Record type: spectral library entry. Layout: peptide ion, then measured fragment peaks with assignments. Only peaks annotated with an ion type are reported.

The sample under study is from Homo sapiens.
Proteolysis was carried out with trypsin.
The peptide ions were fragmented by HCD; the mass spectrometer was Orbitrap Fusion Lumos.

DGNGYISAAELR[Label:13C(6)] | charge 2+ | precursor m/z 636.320
985.543: 26 (y9) / 928.521: 22 (y8) / 765.458: 98 (y7) / 747.448: 4 (y7-H2O) / 652.374: 100 (y6) / 565.341: 17 (y5) / 494.304: 12 (y4) / 490.157: 7 (b5-NH3) / 423.267: 4 (y3) / 359.157: 3 (internal SAAE) /
344.121: 17 (b4) / 335.135: 4 (internal NGY) / 326.111: 6 (b4-H2O) / 294.224: 26 (y2) / 287.099: 5 (b3) / 277.197: 5 (y2-NH3) / 272.124: 8 (internal AAE) / 269.088: 5 (b3-H2O) / 230.114: 3 (internal SAA) / 229.093: 3 (internal GNG) /
181.140: 14 (y1) / 173.056: 6 (b2) / 145.061: 4 (a2) / 136.076: 17 (imm. Y)
Certainty: very strong, 99%

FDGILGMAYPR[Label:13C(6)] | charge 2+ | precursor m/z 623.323
1098.572: 9 (y10) / 983.545: 24 (y9) / 926.525: 4 (y8) / 813.440: 100 (y7) / 700.356: 85 (y6) / 643.335: 11 (y5) / 512.293: 14 (y4) / 441.255: 8 (y3) / 433.210: 6 (b4) / 424.227: 4 (y3-NH3) /
405.214: 20 (a4) / 320.125: 55 (b3) / 286.140: 11 (internal DGI) / 278.192: 13 (y2) / 263.103: 26 (b2) / 261.166: 18 (y2-NH3) / 260.106: 4 (internal GMA) / 235.108: 12 (a2) / 181.140: 4 (y1) / 171.113: 6 (internal GI) /
143.118: 17 (internal GI-CO) / 136.076: 20 (imm. Y) / 120.081: 39 (imm. F)
Certainty: very strong, 99%

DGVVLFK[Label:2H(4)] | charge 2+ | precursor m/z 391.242
666.450: 4 (y6) / 609.428: 5 (y5) / 510.360: 52 (y4) / 411.291: 41 (y3) / 360.229: 2 (internal VLF) / 312.229: 5 (internal VVL) / 298.207: 100 (y2) / 281.179: 2 (y2-NH3) / 280.196: 13 (y2-H2O) / 272.125: 19 (b3) /
256.166: 7 (internal GVV) / 244.129: 14 (a3) / 173.056: 20 (b2) / 152.144: 5 (y1+i) / 151.138: 44 (y1) / 145.061: 18 (a2) / 134.112: 17 (y1-NH3) / 133.128: 26 (y1-H2O) / 120.081: 68 (imm. F)
Certainty: very strong, 99%